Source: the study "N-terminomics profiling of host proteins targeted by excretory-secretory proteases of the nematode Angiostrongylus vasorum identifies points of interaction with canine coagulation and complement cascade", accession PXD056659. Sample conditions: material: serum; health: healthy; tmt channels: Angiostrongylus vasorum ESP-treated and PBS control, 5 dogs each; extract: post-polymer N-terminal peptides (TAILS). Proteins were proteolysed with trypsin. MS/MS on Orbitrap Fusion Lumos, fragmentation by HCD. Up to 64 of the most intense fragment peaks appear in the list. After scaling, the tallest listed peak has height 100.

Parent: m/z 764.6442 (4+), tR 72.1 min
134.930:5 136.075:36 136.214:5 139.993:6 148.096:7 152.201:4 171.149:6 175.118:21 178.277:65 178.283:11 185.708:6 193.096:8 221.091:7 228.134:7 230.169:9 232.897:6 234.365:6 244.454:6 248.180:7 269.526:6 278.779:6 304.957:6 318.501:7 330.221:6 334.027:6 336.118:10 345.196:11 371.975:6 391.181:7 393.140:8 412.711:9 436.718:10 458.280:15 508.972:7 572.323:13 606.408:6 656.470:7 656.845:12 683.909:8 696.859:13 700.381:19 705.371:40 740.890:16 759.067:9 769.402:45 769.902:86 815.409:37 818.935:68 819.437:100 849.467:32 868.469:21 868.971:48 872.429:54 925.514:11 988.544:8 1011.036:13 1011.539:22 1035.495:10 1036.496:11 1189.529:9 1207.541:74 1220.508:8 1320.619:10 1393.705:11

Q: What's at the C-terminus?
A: R, that is, arginine.

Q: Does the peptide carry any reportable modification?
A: Yes, it is modified: a TMT 6/10/11-plex tag on the N-terminus.

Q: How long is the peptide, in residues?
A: 27 residues long.

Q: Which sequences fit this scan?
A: [TMT6plex]-DLNQDGYGDLVVGAPGYSRPGHVQVGR
Posterior probability: 99%

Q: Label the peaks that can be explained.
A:
175.118	y1
849.467	y8
656.845	y12^2
705.371	y13^2
740.890	y14^2
769.402	y15^2
818.935	y16^2
868.469	y17^2
1011.036	y20^2
345.196	b1
458.280	b2
572.323	b3
700.381	b4
815.409	b5
872.429	b6
1035.495	b7
1207.541	b9
1320.619	b10
988.544	y9-NH3
696.859	y13-NH3^2
1189.529	b9-H2O
193.096	int GY-CO
221.091	int GY
228.134	int LN
336.118	int DGY
393.140	int DGYG
136.075	Y immonium
230.169	cleaved tag
819.437	y16^2 M+1
1011.539	y20^2 M+1
1036.496	b7 M+1

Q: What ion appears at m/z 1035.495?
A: The ion at m/z 1035.495 is b7, corresponding to the first 7 residues (DLNQDGY), charge 1+.

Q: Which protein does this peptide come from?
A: Phosphatidylinositol-glycan-specific phospholipase D (GPLD1, A0A8P0PCS1, Canis lupus), residues 391 to 417.